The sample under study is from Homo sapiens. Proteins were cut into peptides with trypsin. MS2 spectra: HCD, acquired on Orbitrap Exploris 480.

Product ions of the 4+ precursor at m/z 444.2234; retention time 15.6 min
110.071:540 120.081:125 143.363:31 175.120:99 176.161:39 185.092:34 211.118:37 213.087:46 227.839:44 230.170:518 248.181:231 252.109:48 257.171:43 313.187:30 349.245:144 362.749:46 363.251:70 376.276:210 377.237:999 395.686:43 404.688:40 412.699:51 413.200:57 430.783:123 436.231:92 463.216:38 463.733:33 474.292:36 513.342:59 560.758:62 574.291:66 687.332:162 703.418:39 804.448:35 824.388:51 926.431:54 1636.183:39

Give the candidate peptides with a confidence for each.
(tmt)-FPVEM(ox)THNHNFR [0.99]

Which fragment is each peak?
377.237 b_1
110.071 immonium H
230.170 whole tag
687.332 y_5
349.245 a_1
120.081 immonium F
175.120 y_1
436.231 y_3
412.699 y_6^2+
824.388 y_6
252.109 int(HN)
463.216 y_7^2+
474.292 b_2

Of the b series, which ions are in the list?
b1 and b2.

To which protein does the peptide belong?
Heparin cofactor 2 (SERPIND1, P05546), residues 303 to 314.

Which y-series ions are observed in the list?
y1, y3, y5, y6 and y7.

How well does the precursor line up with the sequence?
m/z calculated: 444.2228. Resulting error: +1.4 ppm.